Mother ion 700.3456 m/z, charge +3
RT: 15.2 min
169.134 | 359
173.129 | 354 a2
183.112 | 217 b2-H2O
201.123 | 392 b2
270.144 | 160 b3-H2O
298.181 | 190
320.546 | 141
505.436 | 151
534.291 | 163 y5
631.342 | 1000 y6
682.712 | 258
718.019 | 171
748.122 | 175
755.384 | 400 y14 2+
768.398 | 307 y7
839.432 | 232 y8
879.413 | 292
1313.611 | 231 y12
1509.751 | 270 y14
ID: VTSSSQPVTC[+57.0215]NVAHPATNTK, fairly confident
Modifications: carbamidomethylation on C10
Intensity explained: 68%
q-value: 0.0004
Neutral mass: 2098.015 Da
Order not fixed by the main ion series: V1-T2, S3-Q6, P7-V8, T9-V12, A16-K20

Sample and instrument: Taxon: Plasmodium falciparum 3D7. Sample conditions: material: asexual blood-stage parasites (saponin-isolated); extract: anti-HA immunoprecipitate. Protease used: trypsin. Data were collected with HCD fragmentation on Q Exactive HF.